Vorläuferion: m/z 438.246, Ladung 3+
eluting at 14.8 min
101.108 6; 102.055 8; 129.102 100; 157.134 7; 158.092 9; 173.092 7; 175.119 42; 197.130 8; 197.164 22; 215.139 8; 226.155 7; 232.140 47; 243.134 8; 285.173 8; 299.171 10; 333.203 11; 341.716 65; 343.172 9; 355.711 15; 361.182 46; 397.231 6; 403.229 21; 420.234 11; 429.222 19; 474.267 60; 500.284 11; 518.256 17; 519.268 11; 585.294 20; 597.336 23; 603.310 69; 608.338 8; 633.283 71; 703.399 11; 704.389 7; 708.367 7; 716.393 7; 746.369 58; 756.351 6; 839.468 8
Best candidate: PKKDGAIEIEGR
Confidence in the match: 99%
Modified residues: none; Calculated mass: 1311.7147 Da; From protein: Translation initiation factor IF-1 (infA, Q0RRP8); Location: 2-13; Organism: Frankia alni; Measured neutral mass: 1311.716 Da
Peak annotations:
101.108	immonium K
102.055	immonium E
158.092	y1-17
175.119	y1
215.139	int. IE-28
226.155	b2
232.140	y2
243.134	int. IE
299.171	b6^2
343.172	y3-18
355.711	b7^2
361.182	y3
420.234	b8^2
474.267	y4
585.294	y5-18
597.336	b6
603.310	y5
608.338	y11^2
716.393	y6
839.468	b8

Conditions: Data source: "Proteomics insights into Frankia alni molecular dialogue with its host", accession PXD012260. The analysed material came from Frankia alni ACN14a. Recorded for this sample: strain: ACN14a. Digest: trypsin. The measurements were made on Q Exactive.